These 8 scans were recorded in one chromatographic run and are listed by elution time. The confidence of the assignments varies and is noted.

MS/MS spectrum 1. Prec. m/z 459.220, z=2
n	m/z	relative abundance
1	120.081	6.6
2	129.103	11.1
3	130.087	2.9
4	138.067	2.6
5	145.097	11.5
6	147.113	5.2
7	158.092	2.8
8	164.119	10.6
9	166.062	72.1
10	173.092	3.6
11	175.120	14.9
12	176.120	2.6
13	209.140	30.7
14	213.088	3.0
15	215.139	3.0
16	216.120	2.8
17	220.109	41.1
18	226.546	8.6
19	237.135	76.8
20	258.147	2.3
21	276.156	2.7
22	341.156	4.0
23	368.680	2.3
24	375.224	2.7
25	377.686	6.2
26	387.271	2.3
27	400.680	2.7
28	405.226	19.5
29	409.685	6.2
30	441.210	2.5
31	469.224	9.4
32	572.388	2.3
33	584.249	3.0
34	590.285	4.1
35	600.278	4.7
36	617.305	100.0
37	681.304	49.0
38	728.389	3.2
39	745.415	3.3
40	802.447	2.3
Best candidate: VHPDFM[Oxidation]R
Confidence in the match: 99%
Annotation:
- Imm-F, 120.081
- y1-17, 158.092
- y1, 175.120
- a2, 209.140
- b2, 237.135
- y5(2+), 341.156
- y6-64(2+), 377.686
- y6-18(2+), 400.680
- y3-64, 405.226
- y6(2+), 409.685
- y3, 469.224
- y4, 584.249
- y5-64, 617.305
- y5, 681.304

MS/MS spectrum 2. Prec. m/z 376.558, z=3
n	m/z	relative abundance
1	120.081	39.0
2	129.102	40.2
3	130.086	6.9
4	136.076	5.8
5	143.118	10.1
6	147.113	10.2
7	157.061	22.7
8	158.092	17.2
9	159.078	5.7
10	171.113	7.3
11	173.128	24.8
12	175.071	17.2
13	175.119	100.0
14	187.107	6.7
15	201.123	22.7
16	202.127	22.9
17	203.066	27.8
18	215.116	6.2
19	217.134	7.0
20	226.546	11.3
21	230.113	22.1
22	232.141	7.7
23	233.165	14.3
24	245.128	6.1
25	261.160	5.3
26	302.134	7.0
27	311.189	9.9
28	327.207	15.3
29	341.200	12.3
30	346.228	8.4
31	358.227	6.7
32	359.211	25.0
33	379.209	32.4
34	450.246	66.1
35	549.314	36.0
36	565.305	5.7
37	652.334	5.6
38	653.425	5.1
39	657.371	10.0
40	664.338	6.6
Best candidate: SGVKVPHIYK
Confidence in the match: 60%
Annotation:
- y1-18, 129.102
- y1-17, 130.086
- Imm-Y, 136.076
- y1, 147.113
- y5, 657.371

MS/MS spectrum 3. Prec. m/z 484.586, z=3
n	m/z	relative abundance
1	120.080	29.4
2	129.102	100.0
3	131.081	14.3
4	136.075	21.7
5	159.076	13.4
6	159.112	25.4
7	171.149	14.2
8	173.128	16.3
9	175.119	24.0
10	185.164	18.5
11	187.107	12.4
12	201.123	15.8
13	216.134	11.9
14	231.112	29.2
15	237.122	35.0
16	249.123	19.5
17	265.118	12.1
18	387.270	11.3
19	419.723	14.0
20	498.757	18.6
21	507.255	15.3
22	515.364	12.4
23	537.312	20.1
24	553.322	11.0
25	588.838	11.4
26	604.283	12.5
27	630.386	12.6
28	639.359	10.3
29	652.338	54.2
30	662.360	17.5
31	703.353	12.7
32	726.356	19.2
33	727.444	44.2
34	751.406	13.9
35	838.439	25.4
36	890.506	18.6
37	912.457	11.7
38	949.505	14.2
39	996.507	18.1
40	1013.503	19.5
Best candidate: QEVVSASVDAYKR
Confidence in the match: 99%
Annotation:
- Imm-Y, 136.075
- y1, 175.119
- y7(2+), 419.723
- y9(2+), 498.757
- y4, 537.312
- y5, 652.338
- y6, 751.406
- y7, 838.439
- y9, 996.507

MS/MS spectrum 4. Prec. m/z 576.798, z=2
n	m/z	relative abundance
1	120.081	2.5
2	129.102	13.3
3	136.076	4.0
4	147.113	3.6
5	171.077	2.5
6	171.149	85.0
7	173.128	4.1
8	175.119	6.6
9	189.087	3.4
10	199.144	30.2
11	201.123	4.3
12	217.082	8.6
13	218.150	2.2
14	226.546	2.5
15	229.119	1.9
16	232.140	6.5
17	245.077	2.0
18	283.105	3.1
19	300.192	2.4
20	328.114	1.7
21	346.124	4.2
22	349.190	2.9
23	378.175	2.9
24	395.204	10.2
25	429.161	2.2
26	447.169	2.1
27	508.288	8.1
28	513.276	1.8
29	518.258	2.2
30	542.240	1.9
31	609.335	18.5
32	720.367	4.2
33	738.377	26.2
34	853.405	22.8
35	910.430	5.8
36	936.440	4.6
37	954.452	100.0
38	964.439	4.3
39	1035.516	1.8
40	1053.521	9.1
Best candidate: VVTDETLYGR
Confidence in the match: 99%
Annotation:
- Imm-Y, 136.076
- a2, 171.149
- int(VT-28), 173.128
- y1, 175.119
- int(TD-28), 189.087
- b2, 199.144
- int(VT), 201.123
- int(TD), 217.082
- y2, 232.140
- int(DE), 245.077
- b3, 300.192
- int(TDE-18), 328.114
- int(TDE), 346.124
- y3-17, 378.175
- y3, 395.204
- int(TDET), 447.169
- y4, 508.288
- y9-18(2+), 518.258
- y5, 609.335
- y6-18, 720.367
- y6, 738.377
- y7, 853.405
- y8-18, 936.440
- y8, 954.452
- y9-18, 1035.516
- y9, 1053.521

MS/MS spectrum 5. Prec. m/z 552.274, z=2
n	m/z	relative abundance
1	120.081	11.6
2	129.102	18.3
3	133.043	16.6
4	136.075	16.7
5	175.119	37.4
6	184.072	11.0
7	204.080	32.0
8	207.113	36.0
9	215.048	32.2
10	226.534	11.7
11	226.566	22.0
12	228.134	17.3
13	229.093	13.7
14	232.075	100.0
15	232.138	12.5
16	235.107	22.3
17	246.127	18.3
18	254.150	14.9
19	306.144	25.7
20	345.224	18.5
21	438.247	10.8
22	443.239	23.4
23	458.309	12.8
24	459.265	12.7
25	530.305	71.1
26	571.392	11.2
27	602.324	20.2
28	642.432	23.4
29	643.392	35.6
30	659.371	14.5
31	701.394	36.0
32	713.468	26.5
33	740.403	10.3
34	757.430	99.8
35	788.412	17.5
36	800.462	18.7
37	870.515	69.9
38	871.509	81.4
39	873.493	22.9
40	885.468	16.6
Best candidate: MSPEEIIER
Confidence in the match: 90%
Annotation:
- y1, 175.119
- y7(2+), 443.239
- y5, 659.371
- y6, 788.412
- y7, 885.468
Probable co-eluting peptide: AC[Carbamidomethyl]INIANLGR, 2+, precursor 551.30. Ions: b2 232.075, y2 232.138, y3 345.224, y4 459.265, y5 530.305, y6 643.392, y7 757.430, y8 870.515

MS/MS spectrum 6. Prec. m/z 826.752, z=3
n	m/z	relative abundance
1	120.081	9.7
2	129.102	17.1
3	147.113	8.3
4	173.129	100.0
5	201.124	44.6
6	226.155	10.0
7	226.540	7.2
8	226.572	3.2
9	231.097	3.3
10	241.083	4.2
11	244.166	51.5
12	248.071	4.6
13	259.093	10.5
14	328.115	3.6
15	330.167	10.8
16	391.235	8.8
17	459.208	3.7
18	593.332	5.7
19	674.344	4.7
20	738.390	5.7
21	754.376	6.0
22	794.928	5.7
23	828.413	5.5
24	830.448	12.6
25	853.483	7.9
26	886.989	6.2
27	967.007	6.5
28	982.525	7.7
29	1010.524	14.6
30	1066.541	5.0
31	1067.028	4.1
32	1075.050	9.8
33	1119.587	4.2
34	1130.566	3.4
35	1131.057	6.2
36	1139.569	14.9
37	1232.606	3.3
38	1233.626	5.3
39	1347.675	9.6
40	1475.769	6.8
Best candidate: SLEESC[Carbamidomethyl]IALKNNHEFLTTFPK
Confidence in the match: 99%
Annotation:
- Imm-F, 120.081
- y1-18, 129.102
- y1, 147.113
- a2, 173.129
- b2, 201.124
- y2-18, 226.155
- int(EE-28), 231.097
- int(EE-18), 241.083
- y2, 244.166
- int(SC[Carbamidomethyl]), 248.071
- int(EE), 259.093
- b3, 330.167
- y3, 391.235
- b4, 459.208
- y5, 593.332
- y11(2+), 674.344
- y12(2+), 738.390
- y13(2+), 794.928
- y14(2+), 830.448
- y7, 853.483
- y15(2+), 886.989
- y16(2+), 967.007
- y8, 982.525
- y17(2+), 1010.524
- y18-17(2+), 1066.541
- y18(2+), 1075.050
- y9, 1119.587
- y19-18(2+), 1130.566
- y19-17(2+), 1131.057
- y19(2+), 1139.569
- y10, 1233.626
- y11, 1347.675
- y12, 1475.769

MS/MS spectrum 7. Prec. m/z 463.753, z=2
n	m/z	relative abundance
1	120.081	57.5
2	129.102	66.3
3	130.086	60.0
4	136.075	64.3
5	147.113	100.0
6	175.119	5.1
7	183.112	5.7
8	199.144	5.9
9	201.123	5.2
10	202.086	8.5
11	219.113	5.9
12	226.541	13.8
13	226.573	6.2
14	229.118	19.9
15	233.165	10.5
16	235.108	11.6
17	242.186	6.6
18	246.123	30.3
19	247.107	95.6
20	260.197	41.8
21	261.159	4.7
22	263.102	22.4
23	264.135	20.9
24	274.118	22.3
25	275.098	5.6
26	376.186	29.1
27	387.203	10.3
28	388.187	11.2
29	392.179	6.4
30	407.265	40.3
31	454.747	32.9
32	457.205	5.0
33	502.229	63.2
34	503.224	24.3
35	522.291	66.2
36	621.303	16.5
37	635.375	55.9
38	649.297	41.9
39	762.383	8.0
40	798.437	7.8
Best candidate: QYLDFLK
Confidence in the match: 99%
Annotation:
- Imm-F, 120.081
- y1-18, 129.102
- y1-17, 130.086
- Imm-Y, 136.075
- y1, 147.113
- int(LD-28), 201.123
- int(LD), 229.118
- int(FL-28), 233.165
- int(DF-28), 235.108
- y2-18, 242.186
- y2, 260.197
- int(FL), 261.159
- int(DF), 263.102
- a2, 264.135
- b2-18, 274.118
- int(LDF), 376.186
- b3-18, 387.203
- b3-17, 388.187
- int(YLD), 392.179
- y3, 407.265
- precursor-18(2+), 454.747
- b4-18, 502.229
- y4, 522.291
- y5, 635.375
- b5-18, 649.297
- b6-18, 762.383
- y6, 798.437

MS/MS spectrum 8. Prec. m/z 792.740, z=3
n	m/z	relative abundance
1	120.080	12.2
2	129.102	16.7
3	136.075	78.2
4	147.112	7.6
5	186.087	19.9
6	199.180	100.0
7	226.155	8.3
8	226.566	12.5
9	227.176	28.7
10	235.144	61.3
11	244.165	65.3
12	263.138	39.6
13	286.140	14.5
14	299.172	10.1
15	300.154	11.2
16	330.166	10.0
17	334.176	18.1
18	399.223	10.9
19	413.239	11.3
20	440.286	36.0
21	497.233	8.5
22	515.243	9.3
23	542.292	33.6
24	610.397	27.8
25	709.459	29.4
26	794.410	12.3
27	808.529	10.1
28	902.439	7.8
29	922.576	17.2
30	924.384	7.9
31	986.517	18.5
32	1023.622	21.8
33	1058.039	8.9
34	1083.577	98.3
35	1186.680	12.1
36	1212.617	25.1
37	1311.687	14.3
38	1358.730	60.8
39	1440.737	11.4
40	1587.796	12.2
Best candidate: VYAAGLDVFEVEPPTDELRQK
Confidence in the match: 90%
Annotation:
- Imm-F, 120.080
- y1-18, 129.102
- Imm-Y, 136.075
- y1, 147.112
- a2, 235.144
- b2, 263.138
- int(GLD), 286.140
- b3, 334.176
- y9(2+), 542.292
- y13(2+), 794.410
- y8, 986.517
- y9, 1083.577
- y10, 1212.617
- y11, 1311.687
- y12, 1440.737
- y13, 1587.796
Probable co-eluting peptide: IIGDYTNVVGLPVPK, 2+, precursor 792.95. Ions: b2 227.176, y2 244.165, b4 399.223, y4 440.286, y7 709.459, y8 808.529, y9 922.576, y10 1023.622, y11 1186.680, y13 1358.730

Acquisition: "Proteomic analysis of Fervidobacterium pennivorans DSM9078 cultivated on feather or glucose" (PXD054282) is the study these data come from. The sample analysed here came from Fervidobacterium pennivorans DSM 9078. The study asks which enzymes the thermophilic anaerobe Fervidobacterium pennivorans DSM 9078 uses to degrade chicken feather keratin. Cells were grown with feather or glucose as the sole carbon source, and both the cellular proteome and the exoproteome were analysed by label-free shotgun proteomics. Proteins were extracted by bead-beating, briefly run into SDS-PAGE as a single band, alkylated and digested with trypsin. Peptides were analysed on an Orbitrap Exploris 480 in data-dependent mode and quantified by spectral counting. Recorded for this sample: strain: DSM 9078; genome: CP003260. Peptides were generated by digestion with trypsin. For these measurements the instrument was Orbitrap Exploris 480.